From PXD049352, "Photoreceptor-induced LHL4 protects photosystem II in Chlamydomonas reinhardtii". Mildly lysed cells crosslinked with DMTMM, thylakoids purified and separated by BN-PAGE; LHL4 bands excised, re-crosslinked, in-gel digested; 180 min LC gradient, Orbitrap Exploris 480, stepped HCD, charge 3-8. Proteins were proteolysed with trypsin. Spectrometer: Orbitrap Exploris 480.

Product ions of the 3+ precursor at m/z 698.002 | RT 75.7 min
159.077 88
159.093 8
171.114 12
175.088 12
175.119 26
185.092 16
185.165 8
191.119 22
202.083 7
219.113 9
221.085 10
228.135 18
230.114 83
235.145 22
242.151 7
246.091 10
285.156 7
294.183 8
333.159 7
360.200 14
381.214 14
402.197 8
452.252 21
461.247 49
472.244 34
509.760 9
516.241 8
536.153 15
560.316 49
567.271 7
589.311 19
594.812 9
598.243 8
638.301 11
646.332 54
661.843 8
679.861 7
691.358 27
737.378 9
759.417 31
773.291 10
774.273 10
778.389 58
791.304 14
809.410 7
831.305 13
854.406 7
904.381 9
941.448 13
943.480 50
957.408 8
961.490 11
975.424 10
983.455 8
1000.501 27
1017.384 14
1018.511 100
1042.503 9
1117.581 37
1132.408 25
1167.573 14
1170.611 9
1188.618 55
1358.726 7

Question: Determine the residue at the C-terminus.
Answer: Lysine (K).

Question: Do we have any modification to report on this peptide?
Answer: Yes. To be listed: oxidation on W14.

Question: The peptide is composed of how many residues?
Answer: A total of 21 residues.

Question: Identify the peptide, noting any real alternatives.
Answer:
* TGAMNSGDGIAVGW[+15.9949]LGHASFK (confidence 90%)

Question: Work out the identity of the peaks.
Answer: y2+ = 294.183; y3+ = 381.214; y4+ = 452.252; y5+ = 589.311; y6+ = 646.332; y7+ = 759.417; y8+ = 961.490; y9+ = 1018.511; y9++ = 509.760; y10+ = 1117.581; y11+ = 1188.618; y11++ = 594.812; y13+ = 1358.726; y13++ = 679.861; y14++ = 737.378; y16++ = 809.410; b2+ = 159.077; b3+ = 230.114; b9+ = 791.304; b10+ = 904.381; b11+ = 975.424; y8-H2O+ = 943.480; y8-H2O++ = 472.244; y9-H2O+ = 1000.501; y11-H2O+ = 1170.611; b9-H2O+ = 773.291; b9-NH3+ = 774.273; b11-H2O+ = 957.408; internal GI = 171.114; internal NS = 202.083; internal AVG = 228.135; internal GIA = 242.151; internal MN = 246.091; imm. W = 159.093

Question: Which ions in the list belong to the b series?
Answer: b2, b3, b9, b10 and b11.

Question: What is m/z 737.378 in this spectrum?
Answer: m/z: 737.378 | Ion: y14++ | Description: the last 14 residues (DGIAVGWLGHASFK), charge 2+